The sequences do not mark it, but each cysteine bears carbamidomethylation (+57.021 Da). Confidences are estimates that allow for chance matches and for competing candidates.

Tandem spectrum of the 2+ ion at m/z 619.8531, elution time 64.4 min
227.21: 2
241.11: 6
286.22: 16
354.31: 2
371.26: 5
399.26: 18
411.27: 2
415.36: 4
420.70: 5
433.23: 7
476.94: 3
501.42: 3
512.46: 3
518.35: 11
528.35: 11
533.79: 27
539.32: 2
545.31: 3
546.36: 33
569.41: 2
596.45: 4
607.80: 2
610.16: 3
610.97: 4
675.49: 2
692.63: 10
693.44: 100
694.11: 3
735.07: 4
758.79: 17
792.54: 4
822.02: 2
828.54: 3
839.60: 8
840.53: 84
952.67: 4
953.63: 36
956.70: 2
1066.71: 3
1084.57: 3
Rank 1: TAIIFPGQGAQK[+8.0142] (99%)
PTMs: a heavy SILAC label on K12
Precursor mass error: +0.5 ppm
Share of listed intensity explained: 81%
Bonds covered: 11 of 11
Observed mass: 1237.692 Da
Order not fixed by the main ion series: none
Ion assignments:
286.22,b3
354.31,y3
371.26,a4
399.26,b4
411.27,y4
420.70,y8 2+
518.35,a5
528.35,b5-H2O
533.79,y10 2+
539.32,y5
546.36,b5
569.41,y11 2+
596.45,y6
610.97,precursor-H2O 2+
675.49,y7-H2O
693.44,y7
828.54,b8
840.53,y8
953.63,y9
956.70,b10
1084.57,b11

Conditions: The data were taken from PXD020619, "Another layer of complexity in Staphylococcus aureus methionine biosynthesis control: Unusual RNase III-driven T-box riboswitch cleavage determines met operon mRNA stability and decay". The analysed material came from Staphylococcus aureus subsp. aureus str. Newman. The study examines how a T-box riboswitch and RNase III/RNase J-mediated RNA decay control the methionine biosynthesis operon metICFE-mdh in Staphylococcus aureus. For proteomics, bacteria grown in chemically defined medium without methionine were given methionine and sampled over time, both for label-free protein quantification and for protein half-life determination by a SILAC-style heavy/light arginine and lysine medium switch. Proteins were digested with trypsin. Spectra were acquired by CID fragmentation. Low-resolution MS/MS; allow 0.5 m/z on fragment masses.